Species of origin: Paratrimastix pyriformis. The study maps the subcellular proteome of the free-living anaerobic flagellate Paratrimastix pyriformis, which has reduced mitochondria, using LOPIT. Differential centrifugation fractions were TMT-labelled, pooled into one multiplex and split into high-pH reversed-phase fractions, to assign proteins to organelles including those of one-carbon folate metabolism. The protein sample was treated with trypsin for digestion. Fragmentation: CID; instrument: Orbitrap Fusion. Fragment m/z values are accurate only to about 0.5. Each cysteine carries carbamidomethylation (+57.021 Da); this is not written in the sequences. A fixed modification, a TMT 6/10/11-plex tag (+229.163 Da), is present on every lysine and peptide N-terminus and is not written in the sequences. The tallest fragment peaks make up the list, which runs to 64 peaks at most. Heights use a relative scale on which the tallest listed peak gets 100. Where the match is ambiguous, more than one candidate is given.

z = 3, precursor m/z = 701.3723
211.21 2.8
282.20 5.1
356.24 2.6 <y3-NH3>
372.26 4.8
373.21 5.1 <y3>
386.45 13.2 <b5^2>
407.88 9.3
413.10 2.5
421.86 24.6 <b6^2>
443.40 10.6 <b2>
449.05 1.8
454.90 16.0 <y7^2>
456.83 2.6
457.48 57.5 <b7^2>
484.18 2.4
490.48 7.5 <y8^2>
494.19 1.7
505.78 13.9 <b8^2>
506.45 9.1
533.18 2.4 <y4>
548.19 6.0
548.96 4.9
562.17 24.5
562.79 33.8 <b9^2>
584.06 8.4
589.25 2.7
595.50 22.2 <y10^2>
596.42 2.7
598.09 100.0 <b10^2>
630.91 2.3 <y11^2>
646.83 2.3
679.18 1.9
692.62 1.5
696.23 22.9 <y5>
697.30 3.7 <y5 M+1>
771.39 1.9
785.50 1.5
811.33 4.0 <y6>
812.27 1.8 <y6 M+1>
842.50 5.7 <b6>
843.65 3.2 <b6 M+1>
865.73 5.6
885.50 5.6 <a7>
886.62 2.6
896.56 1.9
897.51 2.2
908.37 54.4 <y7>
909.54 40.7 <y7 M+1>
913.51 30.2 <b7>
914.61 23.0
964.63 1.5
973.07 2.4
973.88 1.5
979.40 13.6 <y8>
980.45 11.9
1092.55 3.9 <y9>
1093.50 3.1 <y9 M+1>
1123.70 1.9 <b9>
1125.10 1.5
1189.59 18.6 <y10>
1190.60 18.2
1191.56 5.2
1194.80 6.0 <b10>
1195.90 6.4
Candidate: RGISQAAPLAPDYCPTR
Confidence: confident, 99%
Mods: only the fixed ones
Elemental formula: C88[13C]4H149N26[15N]O27S
Precursor error: +0.4 ppm
Intensity explained: 74%
Bonds covered: 11 of 16
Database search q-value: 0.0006
Species: Paratrimastix pyriformis
Neutral mass: 2101.095 Da
Stretches of unproven order: R1-G2, I3-Q5, P15-R17